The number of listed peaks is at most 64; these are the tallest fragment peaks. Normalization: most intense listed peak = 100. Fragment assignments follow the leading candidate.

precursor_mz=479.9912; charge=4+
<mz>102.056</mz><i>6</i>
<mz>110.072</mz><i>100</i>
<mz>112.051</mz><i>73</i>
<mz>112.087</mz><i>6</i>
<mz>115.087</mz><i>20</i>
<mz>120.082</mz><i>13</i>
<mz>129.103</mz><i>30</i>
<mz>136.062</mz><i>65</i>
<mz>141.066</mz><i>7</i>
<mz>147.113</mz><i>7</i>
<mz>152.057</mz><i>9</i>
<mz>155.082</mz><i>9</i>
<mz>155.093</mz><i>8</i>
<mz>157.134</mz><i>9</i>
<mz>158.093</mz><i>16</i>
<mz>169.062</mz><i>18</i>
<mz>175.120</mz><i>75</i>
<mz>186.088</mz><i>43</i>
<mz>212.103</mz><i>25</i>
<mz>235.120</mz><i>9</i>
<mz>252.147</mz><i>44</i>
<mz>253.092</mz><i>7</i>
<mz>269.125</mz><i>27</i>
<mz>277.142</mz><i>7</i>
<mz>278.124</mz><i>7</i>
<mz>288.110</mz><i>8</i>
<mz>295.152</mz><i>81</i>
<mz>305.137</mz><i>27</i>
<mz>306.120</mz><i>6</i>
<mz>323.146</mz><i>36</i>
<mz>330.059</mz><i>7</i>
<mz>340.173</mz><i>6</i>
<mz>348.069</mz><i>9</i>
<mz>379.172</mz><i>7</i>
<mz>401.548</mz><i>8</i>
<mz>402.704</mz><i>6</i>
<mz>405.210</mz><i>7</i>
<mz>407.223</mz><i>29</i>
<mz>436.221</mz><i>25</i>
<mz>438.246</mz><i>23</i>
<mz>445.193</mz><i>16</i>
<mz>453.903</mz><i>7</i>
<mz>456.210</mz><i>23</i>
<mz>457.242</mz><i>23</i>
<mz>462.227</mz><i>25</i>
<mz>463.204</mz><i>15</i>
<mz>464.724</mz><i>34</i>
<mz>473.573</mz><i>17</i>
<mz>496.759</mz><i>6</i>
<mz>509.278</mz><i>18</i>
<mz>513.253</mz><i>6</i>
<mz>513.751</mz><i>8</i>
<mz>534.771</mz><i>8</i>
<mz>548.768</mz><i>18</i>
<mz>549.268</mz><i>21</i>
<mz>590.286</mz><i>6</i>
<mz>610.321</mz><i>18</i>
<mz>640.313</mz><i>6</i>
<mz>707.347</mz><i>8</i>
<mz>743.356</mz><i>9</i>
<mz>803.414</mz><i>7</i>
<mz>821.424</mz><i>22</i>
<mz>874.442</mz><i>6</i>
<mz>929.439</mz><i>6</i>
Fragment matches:
147.113	y1
438.246	y4
509.278	y5
610.321	y6
821.424	y8
186.088	b2
464.724	b10 2+
513.253	b11 2+
548.768	b12 2+
129.103	y1-H2O
707.347	y7-NH3
803.414	y8-H2O
402.704	y8-NH3 2+
874.442	y9-H2O
169.062	b2-NH3
379.172	b8-NH3 2+
456.210	b10-NH3 2+
158.093	a2
212.103	internal GPG
110.072	immonium H
549.268	b12 2+ M+1
Call: ANLGHHSGPGPAPNTAGPHK
Chance of being right: 0.90
Other candidates: none in contention
Molecular formula: C82H125N29O25
Calculated monoisotopic mass: 1915.9401 Da
Explained intensity: 36%
Bond coverage: 8 of 19
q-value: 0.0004
Observed mass: 1915.936 Da
Residues the ladder does not order: A1-N2, L3-G10, P13-N14, G17-H19

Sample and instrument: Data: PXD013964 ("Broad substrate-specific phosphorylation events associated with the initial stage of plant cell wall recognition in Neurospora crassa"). Source species: Neurospora crassa. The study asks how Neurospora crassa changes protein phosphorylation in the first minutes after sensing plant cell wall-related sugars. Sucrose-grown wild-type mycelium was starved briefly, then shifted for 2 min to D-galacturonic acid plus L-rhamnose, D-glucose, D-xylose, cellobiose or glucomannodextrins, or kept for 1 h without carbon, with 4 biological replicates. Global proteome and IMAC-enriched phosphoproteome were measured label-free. Conditions of this sample: strain: FGSC 2489; genotype: wild type; medium: Vogel's salts, pre-grown on 2% sucrose; treatment: cellobiose; dose: 0.5%; time: 2 minute. Digest: trypsin. Analysis was carried out on Q Exactive.